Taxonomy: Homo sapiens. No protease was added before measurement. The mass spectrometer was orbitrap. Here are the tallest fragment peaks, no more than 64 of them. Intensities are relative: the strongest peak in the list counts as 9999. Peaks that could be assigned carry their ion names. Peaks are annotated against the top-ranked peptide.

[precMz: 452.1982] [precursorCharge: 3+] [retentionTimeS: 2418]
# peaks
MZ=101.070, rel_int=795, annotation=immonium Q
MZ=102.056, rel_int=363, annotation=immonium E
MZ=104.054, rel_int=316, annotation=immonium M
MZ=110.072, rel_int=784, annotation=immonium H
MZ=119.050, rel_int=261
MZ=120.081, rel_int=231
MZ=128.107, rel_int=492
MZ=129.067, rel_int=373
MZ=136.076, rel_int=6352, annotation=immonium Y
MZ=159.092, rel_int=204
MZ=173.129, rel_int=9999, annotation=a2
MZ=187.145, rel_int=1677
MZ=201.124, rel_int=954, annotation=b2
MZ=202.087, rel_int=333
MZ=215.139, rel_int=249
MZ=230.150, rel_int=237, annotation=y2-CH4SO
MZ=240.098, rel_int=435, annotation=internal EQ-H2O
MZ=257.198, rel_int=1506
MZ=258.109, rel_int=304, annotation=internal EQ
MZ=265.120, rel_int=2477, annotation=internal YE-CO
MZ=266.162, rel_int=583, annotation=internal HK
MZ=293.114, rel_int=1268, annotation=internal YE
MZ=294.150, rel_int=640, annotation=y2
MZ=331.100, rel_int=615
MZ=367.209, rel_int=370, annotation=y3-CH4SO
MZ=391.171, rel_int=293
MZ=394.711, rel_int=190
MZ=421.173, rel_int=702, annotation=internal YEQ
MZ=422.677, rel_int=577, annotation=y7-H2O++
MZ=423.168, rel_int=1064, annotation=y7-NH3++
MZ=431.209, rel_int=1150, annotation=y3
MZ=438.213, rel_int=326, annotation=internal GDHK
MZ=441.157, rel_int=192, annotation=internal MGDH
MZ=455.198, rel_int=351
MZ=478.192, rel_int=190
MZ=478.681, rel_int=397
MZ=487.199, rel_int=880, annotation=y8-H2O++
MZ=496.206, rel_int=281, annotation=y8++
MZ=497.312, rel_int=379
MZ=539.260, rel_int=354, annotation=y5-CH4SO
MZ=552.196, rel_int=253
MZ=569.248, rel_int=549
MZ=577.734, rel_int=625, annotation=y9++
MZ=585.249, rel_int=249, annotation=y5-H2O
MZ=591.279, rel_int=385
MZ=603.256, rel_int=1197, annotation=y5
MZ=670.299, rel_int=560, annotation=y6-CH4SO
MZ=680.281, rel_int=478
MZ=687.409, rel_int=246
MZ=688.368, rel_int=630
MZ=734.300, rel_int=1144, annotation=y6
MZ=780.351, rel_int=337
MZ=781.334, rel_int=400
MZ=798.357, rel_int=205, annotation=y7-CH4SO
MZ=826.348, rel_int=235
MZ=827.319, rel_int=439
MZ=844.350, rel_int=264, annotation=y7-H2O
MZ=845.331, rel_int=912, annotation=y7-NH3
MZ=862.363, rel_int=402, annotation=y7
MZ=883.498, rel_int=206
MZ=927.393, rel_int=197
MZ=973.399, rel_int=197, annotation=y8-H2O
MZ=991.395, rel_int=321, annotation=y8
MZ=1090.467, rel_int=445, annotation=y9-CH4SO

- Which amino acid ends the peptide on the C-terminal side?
  Methionine, written M.

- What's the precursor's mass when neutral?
  1353.573 Da = 3 × (m/z − 1.00728).

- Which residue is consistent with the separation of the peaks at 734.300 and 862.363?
  The spacing comes out at 128.063. That corresponds to glutamine (Q), residue mass 128.059.

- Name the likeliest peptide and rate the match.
  SLYEQMGDHKM(+15.99) - 99%

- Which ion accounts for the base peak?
  Assignment for m/z 173.129: a2, i.e. the first 2 residues (SL), charge 1+, minus CO.

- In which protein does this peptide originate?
  General transcription factor 3C polypeptide 3 (GTF3C3, Q9Y5Q9), residues 259 to 269.

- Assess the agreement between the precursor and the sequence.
  The computed m/z is 452.1971; the error is therefore +2.5 ppm.

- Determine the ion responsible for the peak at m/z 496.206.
  m/z 496.206 = y8++; the last 8 residues (EQMGDHKM), charge 2+.